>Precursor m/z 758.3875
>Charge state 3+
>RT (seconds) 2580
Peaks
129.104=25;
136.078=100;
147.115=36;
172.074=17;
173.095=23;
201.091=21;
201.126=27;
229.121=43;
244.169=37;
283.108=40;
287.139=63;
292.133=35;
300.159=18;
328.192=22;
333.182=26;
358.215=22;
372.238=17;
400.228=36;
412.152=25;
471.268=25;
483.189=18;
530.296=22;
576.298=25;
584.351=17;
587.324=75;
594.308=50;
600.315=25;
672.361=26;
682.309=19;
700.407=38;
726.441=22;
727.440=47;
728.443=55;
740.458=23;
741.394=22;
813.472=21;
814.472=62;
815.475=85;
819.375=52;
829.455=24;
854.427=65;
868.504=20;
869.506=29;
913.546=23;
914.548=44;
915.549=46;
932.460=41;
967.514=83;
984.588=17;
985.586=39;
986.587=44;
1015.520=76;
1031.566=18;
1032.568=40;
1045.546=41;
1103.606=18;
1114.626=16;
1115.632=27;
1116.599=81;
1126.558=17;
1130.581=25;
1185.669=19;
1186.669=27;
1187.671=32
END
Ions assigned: {"136.078": "immonium Y", "967.514": "b9", "1015.520": "y10", "587.324": "y6", "854.427": "b8", "287.139": "internal QGT", "594.308": "b6", "700.407": "y7", "244.169": "y2", "147.115": "y1", "400.228": "internal LQGT", "576.298": "b6-H2O", "129.104": "y1-H2O", "1130.581": "b10", "829.455": "y8", "530.296": "y5", "358.215": "y3", "300.159": "internal EIG", "1126.558": "y11-NH3"}
Best candidate: HGLQGTPYIYQGEEIGATNPK (confident)
Theoretical neutral mass: 2272.1124 Da; Mass error: +12.4 ppm; Bonds covered: 12 of 20; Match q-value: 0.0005; Observed mass: 2272.141 Da; Order taken from the database: H1-T6, P7-Y8, G12-E13, A17-T18

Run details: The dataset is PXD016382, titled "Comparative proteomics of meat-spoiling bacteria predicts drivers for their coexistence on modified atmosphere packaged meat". Conditions of this sample: material: bacterial cells; medium: meat simulation medium; time: exponential growth phase. Proteins were digested with trypsin. Peptides were fragmented with HCD and the spectra were recorded on Q Exactive HF-X.